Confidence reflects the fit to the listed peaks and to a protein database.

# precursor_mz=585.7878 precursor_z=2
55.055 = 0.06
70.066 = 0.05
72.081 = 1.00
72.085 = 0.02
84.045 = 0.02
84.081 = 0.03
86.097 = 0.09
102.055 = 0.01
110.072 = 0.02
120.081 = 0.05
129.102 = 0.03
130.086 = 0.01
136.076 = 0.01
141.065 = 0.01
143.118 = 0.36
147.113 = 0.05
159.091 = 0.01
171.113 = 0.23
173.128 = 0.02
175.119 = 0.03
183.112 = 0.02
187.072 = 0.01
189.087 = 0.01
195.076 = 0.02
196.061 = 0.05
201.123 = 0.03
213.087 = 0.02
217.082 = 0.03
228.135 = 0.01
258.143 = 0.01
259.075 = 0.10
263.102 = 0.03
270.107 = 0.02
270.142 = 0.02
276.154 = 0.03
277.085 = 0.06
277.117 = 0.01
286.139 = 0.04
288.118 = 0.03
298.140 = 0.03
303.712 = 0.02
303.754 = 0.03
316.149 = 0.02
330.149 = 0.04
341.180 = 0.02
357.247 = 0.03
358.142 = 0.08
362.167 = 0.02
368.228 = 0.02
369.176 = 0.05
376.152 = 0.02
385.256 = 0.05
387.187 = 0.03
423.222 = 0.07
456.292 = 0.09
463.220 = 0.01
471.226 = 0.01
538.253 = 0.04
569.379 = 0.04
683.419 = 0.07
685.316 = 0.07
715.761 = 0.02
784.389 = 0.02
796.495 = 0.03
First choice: VADTVFDFEK
How sure: confident, 99%
Modified residues: none; Monoisotopic mass: 1169.5605 Da; Error: +0.5 ppm; Share of listed intensity explained: 68%; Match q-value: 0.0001; Neutral mass: 1169.561 Da; Residues the ladder does not order: V1-A2
Matched peaks: [(72.081, "Imm-V"), (143.118, "a2"), (171.113, "b2"), (685.316, "y5"), (423.222, "y3"), (120.081, "Imm-F"), (147.113, "y1"), (369.176, "b4-H2O"), (538.253, "y4"), (286.139, "b3"), (387.187, "b4"), (217.082, "int DT"), (298.140, "int DTV-H2O"), (288.118, "int ADT"), (276.154, "y2"), (84.081, "Imm-K-NH3"), (263.102, "int FD"), (201.123, "int TV"), (129.102, "y1-H2O"), (316.149, "int DTV"), (270.107, "int ADT-H2O"), (84.045, "Imm-E-H2O"), (784.389, "y6"), (362.167, "int VFD"), (183.112, "int TV-H2O"), (173.128, "int TV-CO"), (277.117, "int FE"), (187.072, "int AD"), (130.086, "y1-NH3"), (102.055, "Imm-E"), (189.087, "int DT-CO"), (463.220, "int DTVF"), (258.143, "a3")]

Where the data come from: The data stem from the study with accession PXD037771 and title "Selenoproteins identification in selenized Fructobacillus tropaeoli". The sample analysed here came from Fructobacillus tropaeoli. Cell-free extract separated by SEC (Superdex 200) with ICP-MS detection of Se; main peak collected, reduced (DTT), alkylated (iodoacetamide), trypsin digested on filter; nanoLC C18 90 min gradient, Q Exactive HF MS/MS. Recorded for this sample: strain: CRL 2034; material: cell-free extract; medium: MRSf; time: 24 h growth; extract: size-exclusion chromatography selenium peak fraction, trypsin digest. The protease used was trypsin. Instrument: Q Exactive HF; fragmentation: HCD.